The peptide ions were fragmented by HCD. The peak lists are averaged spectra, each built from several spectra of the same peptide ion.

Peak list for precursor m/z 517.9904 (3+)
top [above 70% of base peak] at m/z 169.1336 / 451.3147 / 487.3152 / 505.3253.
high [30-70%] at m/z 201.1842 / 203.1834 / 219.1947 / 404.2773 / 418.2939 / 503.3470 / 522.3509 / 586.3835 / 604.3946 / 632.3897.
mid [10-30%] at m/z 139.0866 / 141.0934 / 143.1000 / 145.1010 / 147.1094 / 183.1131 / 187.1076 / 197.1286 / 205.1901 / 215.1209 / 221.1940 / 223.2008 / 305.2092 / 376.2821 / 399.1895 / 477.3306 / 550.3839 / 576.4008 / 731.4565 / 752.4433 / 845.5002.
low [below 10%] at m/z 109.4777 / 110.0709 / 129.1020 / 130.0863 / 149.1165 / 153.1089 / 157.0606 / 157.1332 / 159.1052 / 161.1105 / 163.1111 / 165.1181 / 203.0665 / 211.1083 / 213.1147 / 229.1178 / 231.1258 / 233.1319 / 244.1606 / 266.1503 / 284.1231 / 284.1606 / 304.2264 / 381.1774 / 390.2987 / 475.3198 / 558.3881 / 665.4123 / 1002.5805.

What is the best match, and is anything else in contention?
[iTRAQ8plex]-LSVPVSDVK[iTRAQ8plex], 0.99

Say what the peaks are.
y1	451.3147
y2	550.3839
y3	665.4123
y4	752.4433
b1	418.2939
b2	505.3253
b3	604.3946
b7	1002.5805
b2-H2O	487.3152
b3-H2O	586.3835
a1	390.2987
a2	477.3306
a3	576.4008
internal SVP-H2O	266.1503
internal SVP	284.1606
internal PVSD	399.1895
intact tag	305.2092